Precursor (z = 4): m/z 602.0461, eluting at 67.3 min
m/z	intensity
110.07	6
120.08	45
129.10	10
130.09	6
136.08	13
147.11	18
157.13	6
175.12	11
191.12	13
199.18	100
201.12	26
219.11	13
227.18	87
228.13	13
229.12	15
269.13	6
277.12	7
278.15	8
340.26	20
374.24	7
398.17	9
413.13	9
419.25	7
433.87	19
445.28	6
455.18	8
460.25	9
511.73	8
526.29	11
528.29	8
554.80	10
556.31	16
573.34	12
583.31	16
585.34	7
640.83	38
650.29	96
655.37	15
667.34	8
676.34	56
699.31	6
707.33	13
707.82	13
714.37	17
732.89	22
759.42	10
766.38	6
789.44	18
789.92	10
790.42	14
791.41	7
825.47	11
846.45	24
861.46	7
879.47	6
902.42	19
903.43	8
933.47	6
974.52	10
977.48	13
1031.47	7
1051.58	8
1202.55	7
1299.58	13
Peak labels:
199.18	a2
650.29	y12^2+
227.18	b2
120.08	F immonium
902.42	y8
433.87	y12^3+
147.11	y1
714.37	y6
790.42	b7-H2O
1299.58	y12
191.12	internal FA-CO
707.33	y13^2+
228.13	internal LN
219.11	internal FA
129.10	y1-H2O
974.52	b9-H2O
398.17	internal PGNE
278.15	y2
528.29	y4
861.46	b8-H2O
277.12	internal FE
1202.55	y11
374.24	b3
1031.47	y9
269.13	internal NPG
130.09	y1-NH3
879.47	b8
110.07	H immonium
445.28	b4
Proposed peptides:
1) ILFAFESALNPGNEGMGEHLMK (0.99)
PTMs: none
Formula: C107H165N27O32S2
Calculated monoisotopic mass: 2404.1555 Da
Mass error: -0.1 ppm
Bond coverage: 13 of 21
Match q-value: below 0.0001
Residues whose order the peaks leave open: F5-A8, G12-N13, G15-M16, G17-E18, H19-L20

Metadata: Source species: Scophthalmus maximus. Sample conditions: material: liver lipid droplets; time: 48 hours post-injection; treatment: PBS injection (control). Peptides were generated by digestion with trypsin. The measurements used Q Exactive HF as the mass spectrometer and HCD for fragmentation.